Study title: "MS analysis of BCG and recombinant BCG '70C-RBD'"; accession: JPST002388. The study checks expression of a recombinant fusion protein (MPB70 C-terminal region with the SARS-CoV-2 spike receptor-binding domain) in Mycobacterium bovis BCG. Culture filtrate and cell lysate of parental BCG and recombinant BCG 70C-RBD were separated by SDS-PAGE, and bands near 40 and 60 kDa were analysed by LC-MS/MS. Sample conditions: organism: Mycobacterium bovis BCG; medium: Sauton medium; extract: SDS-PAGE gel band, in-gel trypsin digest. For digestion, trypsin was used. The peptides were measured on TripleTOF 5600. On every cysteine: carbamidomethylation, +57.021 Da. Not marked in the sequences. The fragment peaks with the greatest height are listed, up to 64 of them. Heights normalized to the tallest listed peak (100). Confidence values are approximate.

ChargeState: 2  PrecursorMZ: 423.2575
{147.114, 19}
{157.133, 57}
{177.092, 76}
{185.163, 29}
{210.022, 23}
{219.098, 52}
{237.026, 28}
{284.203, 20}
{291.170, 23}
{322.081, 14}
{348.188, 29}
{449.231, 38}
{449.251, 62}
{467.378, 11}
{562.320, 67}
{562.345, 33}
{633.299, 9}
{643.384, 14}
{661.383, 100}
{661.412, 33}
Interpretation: AIVITGSGK (prob. 0.99)
Modified residues: none
Calculated mass: 844.5018 Da
Explained intensity: 47%
Bond coverage: 6 of 8
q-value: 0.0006
Precursor neutral mass: 844.500 Da
Order not fixed by the main ion series: A1-I2, S7-G8
Ions assigned: 147.114 = y1, 157.133 = a2, 291.170 = y3, 348.188 = y4, 449.231 = y5, 562.320 = y6, 643.384 = y7-H2O, 661.383 = y7